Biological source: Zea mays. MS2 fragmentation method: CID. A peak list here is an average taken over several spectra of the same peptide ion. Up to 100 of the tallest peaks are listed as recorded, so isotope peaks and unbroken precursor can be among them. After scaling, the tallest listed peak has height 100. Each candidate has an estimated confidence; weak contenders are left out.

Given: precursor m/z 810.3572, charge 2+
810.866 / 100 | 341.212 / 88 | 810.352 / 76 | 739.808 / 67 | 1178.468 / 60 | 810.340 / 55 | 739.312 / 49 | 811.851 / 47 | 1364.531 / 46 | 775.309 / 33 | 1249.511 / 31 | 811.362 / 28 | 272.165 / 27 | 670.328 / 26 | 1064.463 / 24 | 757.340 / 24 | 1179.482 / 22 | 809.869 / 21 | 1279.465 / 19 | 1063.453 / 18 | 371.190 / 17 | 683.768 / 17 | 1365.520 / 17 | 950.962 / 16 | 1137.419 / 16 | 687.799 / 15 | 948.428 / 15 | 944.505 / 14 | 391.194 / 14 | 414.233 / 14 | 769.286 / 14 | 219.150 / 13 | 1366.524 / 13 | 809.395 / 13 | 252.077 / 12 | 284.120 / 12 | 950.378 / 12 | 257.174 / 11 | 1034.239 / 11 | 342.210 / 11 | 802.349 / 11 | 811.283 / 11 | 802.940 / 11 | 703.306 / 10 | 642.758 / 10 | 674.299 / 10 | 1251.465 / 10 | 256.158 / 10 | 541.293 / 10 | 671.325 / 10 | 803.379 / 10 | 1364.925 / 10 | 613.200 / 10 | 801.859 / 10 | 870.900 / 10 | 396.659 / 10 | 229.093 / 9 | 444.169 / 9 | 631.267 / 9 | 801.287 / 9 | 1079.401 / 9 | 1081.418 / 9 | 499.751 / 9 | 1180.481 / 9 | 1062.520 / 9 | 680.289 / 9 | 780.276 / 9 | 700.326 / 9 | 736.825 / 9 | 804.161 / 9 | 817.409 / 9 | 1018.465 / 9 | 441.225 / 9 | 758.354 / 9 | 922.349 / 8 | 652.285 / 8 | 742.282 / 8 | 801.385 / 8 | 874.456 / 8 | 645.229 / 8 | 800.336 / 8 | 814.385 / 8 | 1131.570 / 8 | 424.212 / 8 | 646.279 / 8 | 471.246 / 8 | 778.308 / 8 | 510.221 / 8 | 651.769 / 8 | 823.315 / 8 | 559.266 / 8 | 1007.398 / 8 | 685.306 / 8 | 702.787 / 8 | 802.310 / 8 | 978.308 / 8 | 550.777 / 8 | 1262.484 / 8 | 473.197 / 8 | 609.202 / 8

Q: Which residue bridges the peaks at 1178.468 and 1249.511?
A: The gap is 71.043, which matches alanine (A), residue mass 71.037.

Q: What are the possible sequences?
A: AALDADDDYEAEPPK (confident, 99%)

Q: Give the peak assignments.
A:
b3	256.158
y3	341.212
y3 isotope	342.210
b4	371.190
b5-H2O	424.212
y5	541.293
y6	670.328
y6 isotope	671.325
y13++	739.312
y13++ isotope	739.808
b8-H2O	769.286
precursor-NH3++	801.859
precursor-NH3++ isotope	802.349
precursor++	810.352
precursor++ isotope	810.866
precursor++ 2nd isotope	811.362
precursor++ 3rd isotope	811.851
y8	948.428
b9	950.378
y9	1063.453
b10	1079.401
y10	1178.468
y10 isotope	1179.482
y10 2nd isotope	1180.481
y11	1249.511
b12	1279.465
y12	1364.531
y12 isotope	1365.520
y12 2nd isotope	1366.524

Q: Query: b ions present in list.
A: b3, b4, b9, b10 and b12.

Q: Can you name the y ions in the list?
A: y3, y5, y6, y8, y9, y10, y11, y12 and y13.